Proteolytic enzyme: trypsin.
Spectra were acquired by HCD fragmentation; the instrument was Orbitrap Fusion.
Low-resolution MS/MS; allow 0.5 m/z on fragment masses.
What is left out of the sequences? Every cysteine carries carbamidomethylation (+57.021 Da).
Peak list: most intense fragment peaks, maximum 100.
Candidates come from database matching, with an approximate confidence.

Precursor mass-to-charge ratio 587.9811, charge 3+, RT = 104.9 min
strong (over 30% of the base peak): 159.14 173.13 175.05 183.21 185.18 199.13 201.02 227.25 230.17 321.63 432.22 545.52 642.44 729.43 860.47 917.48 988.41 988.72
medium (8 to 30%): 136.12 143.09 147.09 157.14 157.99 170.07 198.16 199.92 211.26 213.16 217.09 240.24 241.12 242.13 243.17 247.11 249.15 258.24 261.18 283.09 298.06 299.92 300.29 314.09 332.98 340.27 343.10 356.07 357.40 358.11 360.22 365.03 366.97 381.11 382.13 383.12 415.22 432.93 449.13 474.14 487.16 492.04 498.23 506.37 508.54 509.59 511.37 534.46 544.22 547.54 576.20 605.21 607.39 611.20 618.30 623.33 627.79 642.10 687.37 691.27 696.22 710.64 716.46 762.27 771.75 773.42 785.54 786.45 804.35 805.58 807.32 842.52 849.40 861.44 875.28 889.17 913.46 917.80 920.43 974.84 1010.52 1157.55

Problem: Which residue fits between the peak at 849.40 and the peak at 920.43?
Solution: Between the peaks lies a gap of 71.03, matching alanine (A), for which the residue mass is 71.04.

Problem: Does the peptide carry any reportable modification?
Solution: None to report.

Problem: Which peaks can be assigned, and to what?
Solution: y1 +R 175.05 | y4 +GSI 432.22 | y5 +I 545.52 | y6 +P 642.44 | y6(2+) 321.63 | y7 +S 729.43 | y8 +I 842.52 | y9 +A 913.46 | y11 +ED 1157.55 | b2 +LL 227.25 | b8 849.40 | b9 +A 920.43 | y1-H2O 157.14 | y4-NH3 415.22 | a2 199.13

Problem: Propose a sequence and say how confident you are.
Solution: {"LLSGSFEDAISPIGSIR": "near certain, 99%"}

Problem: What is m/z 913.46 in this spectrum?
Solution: m/z 913.46 is y9: the last 9 residues (AISPIGSIR), charge 1+.

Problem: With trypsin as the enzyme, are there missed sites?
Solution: Zero.

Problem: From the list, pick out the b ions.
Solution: b2, b8 and b9.